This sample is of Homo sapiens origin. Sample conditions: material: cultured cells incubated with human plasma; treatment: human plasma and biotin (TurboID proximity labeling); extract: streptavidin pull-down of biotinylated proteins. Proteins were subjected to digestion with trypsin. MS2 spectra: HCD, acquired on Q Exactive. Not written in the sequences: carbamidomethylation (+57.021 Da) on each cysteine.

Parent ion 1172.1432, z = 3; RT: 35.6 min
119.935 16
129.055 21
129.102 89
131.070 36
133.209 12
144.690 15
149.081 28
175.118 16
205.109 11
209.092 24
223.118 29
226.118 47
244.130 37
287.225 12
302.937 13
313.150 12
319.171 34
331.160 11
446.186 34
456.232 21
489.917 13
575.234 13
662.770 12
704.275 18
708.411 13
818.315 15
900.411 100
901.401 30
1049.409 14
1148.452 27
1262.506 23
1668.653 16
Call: DKSDEENCAVATCRPDEFQCSDGNCIHGSR - 0.90
PTMs: only the fixed ones
Share of listed intensity explained: 50%
Observed mass: 3513.408 Da
Residues the ladder does not order: D1-K2, C8-V10, A11-Q19, C20-D22, G23-I26, G28-S29
Ion assignments: 175.118 y1+ +R, 319.171 y3+ +GS, 456.232 y4+ +H, 900.411 y8+, 1262.506 y11+ +CSD, 244.130 b2+ +DK, 331.160 b3+ +S, 446.186 b4+ +D, 575.234 b5+ +E, 704.275 b6+ +E, 818.315 b7+ +N, 1148.452 b10+ +CAV, 226.118 b2-H2O+, 313.150 b3-H2O+